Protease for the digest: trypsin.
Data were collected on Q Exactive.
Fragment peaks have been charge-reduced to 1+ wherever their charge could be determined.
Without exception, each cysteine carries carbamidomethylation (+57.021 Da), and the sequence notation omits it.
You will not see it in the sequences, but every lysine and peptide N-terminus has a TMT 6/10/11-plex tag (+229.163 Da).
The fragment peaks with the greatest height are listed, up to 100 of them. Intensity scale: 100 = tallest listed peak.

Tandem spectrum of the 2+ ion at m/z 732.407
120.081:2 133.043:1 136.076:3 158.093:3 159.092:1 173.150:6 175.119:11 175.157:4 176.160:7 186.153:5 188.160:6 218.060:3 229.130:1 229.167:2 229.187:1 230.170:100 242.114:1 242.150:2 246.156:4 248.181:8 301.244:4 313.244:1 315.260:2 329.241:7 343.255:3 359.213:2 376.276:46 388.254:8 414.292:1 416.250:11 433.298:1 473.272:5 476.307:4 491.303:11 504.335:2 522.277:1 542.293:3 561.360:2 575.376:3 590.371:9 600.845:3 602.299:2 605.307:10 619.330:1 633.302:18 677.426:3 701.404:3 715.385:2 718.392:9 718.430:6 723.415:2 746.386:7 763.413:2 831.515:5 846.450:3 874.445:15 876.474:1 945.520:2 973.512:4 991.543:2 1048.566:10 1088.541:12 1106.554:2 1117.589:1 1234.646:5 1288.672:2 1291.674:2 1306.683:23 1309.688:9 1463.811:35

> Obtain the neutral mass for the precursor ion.
That works out to 1462.799 Da: (m/z − 1.00728) × 2.

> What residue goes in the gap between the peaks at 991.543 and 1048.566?
Observed 57.023, residue mass 57.021, matched to glycine (G).

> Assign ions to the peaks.
* 376.276 = y1+ +K
* 491.303 = y2+ +D
* 590.371 = y3+ +V
* 718.430 = y4+ +Q
* 831.515 = y5+ +I
* 991.543 = y6+ +C
* 1048.566 = y7+ +G
* 416.250 = b1+ +W
* 473.272 = b2+ +G
* 633.302 = b3+ +C
* 746.386 = b4+ +I
* 874.445 = b5+ +Q
* 973.512 = b6+ +V
* 1088.541 = b7+ +D
* 701.404 = y4-NH3+
* 388.254 = a1+
* 605.307 = a3+
* 718.392 = a4+
* 846.450 = a5+
* 945.520 = a6+
* 1463.811 = p+
* 133.043 = imm. C(cam)
* 159.092 = imm. W
* 230.170 = intact tag

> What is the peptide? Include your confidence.
WGCIQVDK (confidence 0.99)

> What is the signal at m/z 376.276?
At m/z 376.276 the ion is y1+, which denotes the last residue (K), charge 1+.

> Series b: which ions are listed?
b1, b2, b3, b4, b5, b6 and b7.

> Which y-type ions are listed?
y1, y2, y3, y4, y5, y6 and y7.